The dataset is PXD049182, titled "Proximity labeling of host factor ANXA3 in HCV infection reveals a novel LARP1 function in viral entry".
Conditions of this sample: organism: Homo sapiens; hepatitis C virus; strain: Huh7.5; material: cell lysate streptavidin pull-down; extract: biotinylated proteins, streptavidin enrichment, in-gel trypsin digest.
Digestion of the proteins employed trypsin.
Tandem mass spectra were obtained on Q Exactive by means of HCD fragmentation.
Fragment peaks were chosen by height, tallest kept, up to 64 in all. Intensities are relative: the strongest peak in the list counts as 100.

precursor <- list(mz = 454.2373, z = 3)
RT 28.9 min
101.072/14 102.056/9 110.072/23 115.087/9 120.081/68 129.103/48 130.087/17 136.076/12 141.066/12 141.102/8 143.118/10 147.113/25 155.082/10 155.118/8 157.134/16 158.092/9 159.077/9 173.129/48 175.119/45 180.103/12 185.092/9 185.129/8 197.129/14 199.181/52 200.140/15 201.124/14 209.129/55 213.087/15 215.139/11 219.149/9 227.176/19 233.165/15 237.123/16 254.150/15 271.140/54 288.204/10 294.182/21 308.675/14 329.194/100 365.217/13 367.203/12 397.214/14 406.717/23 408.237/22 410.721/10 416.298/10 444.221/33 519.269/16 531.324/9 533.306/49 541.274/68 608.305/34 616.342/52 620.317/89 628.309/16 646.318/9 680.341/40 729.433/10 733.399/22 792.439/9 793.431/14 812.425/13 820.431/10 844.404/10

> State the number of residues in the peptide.
Length: 13 residues.

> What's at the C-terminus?
That is arginine (R).

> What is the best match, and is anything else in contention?
RPPGPDLSPDGPR 0.99

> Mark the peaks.
158.092: y1-NH3, 175.119: y1, 271.140: y5++, 329.194: y3, 367.203: b7++, 408.237: b4, 410.721: b8++, 444.221: y4, 541.274: y5, 620.317: b6, 628.309: y6, 733.399: b7, 792.439: a8, 820.431: b8